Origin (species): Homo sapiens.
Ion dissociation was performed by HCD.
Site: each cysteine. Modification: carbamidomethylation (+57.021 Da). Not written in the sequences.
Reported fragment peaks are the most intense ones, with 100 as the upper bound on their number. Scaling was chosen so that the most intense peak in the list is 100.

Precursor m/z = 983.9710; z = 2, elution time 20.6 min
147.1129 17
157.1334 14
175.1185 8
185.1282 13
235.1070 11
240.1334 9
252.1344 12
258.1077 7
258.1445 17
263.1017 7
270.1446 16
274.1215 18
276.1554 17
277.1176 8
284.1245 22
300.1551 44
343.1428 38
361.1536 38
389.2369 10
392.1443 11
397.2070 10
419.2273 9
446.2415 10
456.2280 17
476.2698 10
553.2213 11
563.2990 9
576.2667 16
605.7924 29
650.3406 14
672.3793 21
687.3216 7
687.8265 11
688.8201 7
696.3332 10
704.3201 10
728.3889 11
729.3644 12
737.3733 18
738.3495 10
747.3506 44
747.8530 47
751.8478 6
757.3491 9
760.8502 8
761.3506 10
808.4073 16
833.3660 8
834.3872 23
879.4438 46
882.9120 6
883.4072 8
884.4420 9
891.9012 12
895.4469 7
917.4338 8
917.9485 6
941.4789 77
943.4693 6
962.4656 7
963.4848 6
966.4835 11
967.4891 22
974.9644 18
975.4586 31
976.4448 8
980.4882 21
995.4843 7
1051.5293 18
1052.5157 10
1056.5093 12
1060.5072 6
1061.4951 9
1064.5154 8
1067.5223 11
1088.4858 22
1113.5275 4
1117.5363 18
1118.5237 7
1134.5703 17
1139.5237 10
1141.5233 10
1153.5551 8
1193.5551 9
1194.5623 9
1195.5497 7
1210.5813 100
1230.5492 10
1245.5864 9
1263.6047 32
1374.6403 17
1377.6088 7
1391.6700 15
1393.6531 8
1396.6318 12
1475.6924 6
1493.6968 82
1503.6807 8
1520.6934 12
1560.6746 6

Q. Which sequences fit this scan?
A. {"LCSLPGEPGN[Deamidated]GPDQQLQR": 0.99}

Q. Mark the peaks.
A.
y1+ 175.12
b2+ 274.12
internal PGE 284.12
b3-H2O+ 343.14
b3+ 361.15
internal LPGE 397.21
b4-H2O+ 456.23
internal PGEPGN[Deamidated] 553.22
y11++ 605.79
y5+ 672.38
y14-H2O++ 738.35
y14++ 747.35
y14++ 13C 747.85
b7+ 757.35
y8+ 941.48
parent-H2O++ 974.96
parent-NH3++ 975.46
y9+ 1056.51
y10+ 1113.53
y11-NH3+ 1193.56
y11-NH3+ 13C 1194.56
y11+ 1210.58
y13+ 1396.63
y14-H2O+ 1475.69
y14+ 1493.70

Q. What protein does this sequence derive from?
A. Ataxin-7-like protein 3B (ATXN7L3B, Q96GX2), residues 74 to 91.

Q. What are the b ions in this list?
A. b2, b3 and b7.

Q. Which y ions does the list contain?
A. y1, y5, y8, y9, y10, y11, y13 and y14.

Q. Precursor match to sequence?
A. The calculated m/z comes out at 983.9680, for an error of +3.1 ppm.